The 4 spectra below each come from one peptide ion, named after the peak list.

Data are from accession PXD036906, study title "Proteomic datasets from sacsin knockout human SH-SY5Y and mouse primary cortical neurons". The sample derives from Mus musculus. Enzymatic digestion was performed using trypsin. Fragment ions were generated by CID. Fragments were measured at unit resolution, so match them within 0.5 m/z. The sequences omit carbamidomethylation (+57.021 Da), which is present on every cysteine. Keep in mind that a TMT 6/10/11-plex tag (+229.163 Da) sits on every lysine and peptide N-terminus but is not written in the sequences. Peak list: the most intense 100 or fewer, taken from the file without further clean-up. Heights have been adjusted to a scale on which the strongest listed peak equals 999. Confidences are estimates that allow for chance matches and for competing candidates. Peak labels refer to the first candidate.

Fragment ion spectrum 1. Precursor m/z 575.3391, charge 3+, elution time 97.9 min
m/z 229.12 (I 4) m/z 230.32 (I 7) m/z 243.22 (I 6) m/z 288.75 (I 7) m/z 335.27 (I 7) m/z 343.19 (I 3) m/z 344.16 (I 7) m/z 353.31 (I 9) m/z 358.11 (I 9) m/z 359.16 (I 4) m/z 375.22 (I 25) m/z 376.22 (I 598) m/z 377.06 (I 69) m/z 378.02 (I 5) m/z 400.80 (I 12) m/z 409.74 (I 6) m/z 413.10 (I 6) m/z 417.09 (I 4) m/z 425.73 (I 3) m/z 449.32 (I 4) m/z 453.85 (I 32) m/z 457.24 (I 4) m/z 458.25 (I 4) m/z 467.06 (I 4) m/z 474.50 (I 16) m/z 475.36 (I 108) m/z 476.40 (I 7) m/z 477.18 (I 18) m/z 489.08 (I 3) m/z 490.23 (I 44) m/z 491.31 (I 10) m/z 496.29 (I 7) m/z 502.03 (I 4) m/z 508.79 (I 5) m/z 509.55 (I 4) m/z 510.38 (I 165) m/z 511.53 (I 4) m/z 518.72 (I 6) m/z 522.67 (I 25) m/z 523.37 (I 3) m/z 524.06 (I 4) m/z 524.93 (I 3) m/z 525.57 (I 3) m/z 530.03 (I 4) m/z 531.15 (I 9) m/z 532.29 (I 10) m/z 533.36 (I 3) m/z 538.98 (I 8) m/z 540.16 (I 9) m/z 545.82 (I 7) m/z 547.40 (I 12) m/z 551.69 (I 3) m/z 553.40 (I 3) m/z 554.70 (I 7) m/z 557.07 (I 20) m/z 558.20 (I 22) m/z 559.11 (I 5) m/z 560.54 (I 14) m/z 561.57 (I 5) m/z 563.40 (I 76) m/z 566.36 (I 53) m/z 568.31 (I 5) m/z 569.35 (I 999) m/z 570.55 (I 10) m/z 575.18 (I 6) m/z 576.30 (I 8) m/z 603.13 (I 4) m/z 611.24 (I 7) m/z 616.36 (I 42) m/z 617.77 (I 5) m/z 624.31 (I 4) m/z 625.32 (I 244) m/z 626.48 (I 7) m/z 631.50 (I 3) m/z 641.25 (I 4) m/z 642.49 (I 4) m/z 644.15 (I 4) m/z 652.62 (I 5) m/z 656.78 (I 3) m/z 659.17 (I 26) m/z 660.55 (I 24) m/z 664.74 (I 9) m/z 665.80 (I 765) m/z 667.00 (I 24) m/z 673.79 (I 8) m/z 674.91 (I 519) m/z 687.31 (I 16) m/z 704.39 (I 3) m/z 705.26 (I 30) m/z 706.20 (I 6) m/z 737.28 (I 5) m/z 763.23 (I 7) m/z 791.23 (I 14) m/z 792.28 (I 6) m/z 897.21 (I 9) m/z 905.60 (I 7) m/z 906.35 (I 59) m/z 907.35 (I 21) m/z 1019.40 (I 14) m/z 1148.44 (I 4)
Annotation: 376.22 is y1+ +K; 475.36 is y2+ +V; 705.26 is y4+ +ET; 490.23 is b2+ +LF; 906.35 is b6+; 453.85 is b6++; 510.38 is b7++ +L; 625.32 is b9++ +ET; 674.91 is b10++ +V; 558.20 is y3-H2O+; 665.80 is b10-H2O++; 377.06 is y1+ 13C; 476.40 is y2+ 13C; 491.31 is b2+ 13C; 559.11 is y3-H2O+ 13C; 706.20 is y4+ 13C; 907.35 is b6+ 13C
Putative peptide: LFPGFDLETVK (99%)
Explained intensity: 60%
From protein: Asparagine synthetase [glutamine-hydrolyzing] (Asns, Q61024)

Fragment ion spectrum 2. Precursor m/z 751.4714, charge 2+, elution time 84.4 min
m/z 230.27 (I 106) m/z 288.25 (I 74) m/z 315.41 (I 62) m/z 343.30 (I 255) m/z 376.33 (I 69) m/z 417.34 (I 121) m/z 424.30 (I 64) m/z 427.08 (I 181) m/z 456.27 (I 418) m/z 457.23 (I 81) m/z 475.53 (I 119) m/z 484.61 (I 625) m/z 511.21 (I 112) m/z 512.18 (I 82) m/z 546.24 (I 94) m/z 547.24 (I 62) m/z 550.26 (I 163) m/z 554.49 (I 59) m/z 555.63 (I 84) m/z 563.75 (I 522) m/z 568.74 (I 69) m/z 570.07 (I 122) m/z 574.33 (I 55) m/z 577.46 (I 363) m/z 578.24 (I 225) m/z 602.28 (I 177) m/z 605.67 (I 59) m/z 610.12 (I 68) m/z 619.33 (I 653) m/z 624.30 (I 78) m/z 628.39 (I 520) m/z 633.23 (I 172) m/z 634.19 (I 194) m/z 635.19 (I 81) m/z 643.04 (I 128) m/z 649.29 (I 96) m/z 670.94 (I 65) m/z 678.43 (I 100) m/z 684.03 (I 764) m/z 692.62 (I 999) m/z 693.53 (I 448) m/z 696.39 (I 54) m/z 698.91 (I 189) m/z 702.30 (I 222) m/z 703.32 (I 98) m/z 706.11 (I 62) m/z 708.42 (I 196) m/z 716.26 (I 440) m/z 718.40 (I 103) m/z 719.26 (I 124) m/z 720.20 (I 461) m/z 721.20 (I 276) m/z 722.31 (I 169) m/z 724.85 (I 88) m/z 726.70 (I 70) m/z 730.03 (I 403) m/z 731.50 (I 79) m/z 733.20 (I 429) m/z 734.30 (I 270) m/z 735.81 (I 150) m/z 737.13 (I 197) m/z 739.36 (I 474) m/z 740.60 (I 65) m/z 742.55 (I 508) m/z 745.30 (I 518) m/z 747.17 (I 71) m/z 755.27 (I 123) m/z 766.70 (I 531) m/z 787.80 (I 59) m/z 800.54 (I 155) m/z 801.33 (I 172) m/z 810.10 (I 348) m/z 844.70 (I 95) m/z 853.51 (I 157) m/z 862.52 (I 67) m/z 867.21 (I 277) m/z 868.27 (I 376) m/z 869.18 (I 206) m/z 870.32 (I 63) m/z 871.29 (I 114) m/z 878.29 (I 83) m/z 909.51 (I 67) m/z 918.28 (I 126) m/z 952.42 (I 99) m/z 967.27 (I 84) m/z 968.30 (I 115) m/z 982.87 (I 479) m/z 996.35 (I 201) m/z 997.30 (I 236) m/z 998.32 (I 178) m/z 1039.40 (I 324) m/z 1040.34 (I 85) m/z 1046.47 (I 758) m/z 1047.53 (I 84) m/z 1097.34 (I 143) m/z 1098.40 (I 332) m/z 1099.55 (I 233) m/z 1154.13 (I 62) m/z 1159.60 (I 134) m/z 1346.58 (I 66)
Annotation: 376.33 is y1+ +K; 550.26 is y3+ +SS; 649.29 is y4+ +V; 720.20 is y5+ +A; 878.29 is y7+ +AS; 1046.47 is y9+ +PA; 1159.60 is y10+ +L; 343.30 is b1+ +L; 456.27 is b2+ +L; 624.30 is b4+ +PA; 853.51 is b7+ +ASA; 952.42 is b8+ +V; 1039.40 is b9+ +S; 702.30 is y5-H2O+; 742.55 is precursor-H2O++; 457.23 is b2+ 13C; 703.32 is y5-H2O+ 13C; 721.20 is y5+ 13C; 1040.34 is b9+ 13C; 1047.53 is y9+ 13C
Putative peptide: LLPAASAVSSK (90%)
Explained intensity: 21%
From protein: Trinucleotide repeat-containing gene 6A protein (Tnrc6a, Q3UHK8)

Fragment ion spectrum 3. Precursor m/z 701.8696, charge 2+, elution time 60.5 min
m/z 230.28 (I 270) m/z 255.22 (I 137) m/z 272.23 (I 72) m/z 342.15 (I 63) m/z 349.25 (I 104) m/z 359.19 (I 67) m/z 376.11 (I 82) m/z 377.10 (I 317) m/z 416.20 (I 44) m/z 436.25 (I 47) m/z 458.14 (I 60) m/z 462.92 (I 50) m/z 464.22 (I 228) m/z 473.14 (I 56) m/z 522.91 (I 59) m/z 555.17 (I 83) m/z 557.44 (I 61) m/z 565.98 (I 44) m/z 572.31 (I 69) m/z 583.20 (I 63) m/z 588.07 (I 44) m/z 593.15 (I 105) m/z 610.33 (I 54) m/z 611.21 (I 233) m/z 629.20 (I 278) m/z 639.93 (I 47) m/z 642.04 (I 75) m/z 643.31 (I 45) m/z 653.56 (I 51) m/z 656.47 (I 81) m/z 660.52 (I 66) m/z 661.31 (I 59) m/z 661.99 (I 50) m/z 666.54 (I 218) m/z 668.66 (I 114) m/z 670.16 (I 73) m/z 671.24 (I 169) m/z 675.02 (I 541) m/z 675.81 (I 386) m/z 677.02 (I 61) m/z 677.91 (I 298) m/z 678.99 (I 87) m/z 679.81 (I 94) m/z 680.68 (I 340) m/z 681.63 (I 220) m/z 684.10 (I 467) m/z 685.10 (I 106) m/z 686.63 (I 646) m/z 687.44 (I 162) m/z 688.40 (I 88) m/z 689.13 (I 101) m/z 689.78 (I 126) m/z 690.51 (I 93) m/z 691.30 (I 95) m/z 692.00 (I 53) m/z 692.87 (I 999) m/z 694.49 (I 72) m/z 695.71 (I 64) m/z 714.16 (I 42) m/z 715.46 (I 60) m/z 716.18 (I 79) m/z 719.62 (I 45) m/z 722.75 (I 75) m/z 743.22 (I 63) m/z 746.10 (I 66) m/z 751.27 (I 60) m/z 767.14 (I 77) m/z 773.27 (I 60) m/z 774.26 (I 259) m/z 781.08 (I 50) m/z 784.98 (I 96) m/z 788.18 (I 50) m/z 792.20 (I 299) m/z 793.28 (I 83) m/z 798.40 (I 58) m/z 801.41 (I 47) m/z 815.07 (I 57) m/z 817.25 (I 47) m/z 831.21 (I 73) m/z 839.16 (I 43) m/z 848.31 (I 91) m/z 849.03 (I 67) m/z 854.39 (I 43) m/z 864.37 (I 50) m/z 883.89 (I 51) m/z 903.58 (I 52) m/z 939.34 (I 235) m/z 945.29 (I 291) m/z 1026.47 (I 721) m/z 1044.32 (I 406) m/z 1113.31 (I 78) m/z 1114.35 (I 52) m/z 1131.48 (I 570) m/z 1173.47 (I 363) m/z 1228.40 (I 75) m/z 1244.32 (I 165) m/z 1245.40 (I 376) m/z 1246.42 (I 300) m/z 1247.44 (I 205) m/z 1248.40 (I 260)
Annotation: 359.19 is y3+ +SPR; 458.14 is y4+ +V; 572.31 is y5+ +N; 629.20 is y6+ +G; 792.20 is y7+ +Y; 939.34 is y8+ +F; 1026.47 is y9+ +S; 377.10 is b1+ +F; 464.22 is b2+ +S; 611.21 is b3+ +F; 774.26 is b4+ +Y; 831.21 is b5+ +G; 945.29 is b6+ +N; 1044.32 is b7+ +V; 1131.48 is b8+ +S; 1228.40 is b9+ +P; 555.17 is y5-NH3+; 593.15 is b3-H2O+; 349.25 is a1+; 436.25 is a2+; 583.20 is a3+; 692.87 is precursor-H2O++; 793.28 is y7+ 13C
Putative peptide: FSFYGNVSPR (99%)
Explained intensity: 38%
From protein: Signal-induced proliferation-associated 1-like protein 2 (Sipa1l2, Q80TE4)

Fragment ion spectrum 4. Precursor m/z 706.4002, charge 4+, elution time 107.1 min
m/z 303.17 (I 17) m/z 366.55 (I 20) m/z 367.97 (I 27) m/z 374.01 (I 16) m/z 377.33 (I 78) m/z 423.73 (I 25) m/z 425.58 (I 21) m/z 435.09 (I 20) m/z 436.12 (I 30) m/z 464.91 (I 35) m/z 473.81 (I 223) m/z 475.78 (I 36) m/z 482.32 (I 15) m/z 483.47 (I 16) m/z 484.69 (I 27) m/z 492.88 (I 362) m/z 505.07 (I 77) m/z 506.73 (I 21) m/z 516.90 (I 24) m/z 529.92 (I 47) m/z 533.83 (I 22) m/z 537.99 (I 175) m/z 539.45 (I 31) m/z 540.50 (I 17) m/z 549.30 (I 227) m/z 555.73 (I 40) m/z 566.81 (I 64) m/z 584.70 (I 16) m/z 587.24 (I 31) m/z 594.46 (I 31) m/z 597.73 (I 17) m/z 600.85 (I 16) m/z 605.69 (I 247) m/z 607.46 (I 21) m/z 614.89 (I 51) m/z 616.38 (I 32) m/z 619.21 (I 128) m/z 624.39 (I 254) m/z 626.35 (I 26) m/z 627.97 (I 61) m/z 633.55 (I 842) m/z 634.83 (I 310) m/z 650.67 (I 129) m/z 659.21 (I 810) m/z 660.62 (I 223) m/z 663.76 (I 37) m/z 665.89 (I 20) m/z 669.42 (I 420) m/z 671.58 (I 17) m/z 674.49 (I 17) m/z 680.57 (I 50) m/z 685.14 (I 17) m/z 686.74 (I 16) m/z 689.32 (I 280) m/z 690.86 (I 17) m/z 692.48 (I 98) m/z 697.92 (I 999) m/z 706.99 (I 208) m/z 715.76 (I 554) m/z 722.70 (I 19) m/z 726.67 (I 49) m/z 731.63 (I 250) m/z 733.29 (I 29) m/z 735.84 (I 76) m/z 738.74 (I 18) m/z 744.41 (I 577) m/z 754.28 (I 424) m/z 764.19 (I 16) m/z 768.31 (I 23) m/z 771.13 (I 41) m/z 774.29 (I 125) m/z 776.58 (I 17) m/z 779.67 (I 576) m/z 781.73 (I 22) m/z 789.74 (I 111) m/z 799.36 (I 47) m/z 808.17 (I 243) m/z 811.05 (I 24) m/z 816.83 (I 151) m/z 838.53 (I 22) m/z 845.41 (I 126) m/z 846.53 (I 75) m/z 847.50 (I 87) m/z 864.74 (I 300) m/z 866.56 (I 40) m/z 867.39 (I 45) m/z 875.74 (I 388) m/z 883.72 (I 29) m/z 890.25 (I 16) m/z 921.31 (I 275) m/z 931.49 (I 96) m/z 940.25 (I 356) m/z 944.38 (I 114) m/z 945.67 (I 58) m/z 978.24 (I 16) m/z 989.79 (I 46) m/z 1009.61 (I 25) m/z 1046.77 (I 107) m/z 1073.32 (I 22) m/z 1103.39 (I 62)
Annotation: 633.55 is y9++; 754.28 is y12++ +LGA; 789.74 is y13++ +A; 875.74 is y15++ +GD; 940.25 is y16++ +E; 989.79 is y17++ +V; 845.41 is b6+; 944.38 is b7+ +V; 659.21 is b11++; 715.76 is b12++ +L; 779.67 is b14++ +GA; 808.17 is b15++ +G; 864.74 is b16++ +I; 921.31 is b17++ +L; 731.63 is y4+ or b5+; 1046.77 is y18++ or b19++; 846.53 is b6+ 13C
Putative peptide: TTTVVNVEGDALGAGILNHLNQK (99%)
Explained intensity: 44%
From protein: Neutral amino acid transporter A (Slc1a4, O35874)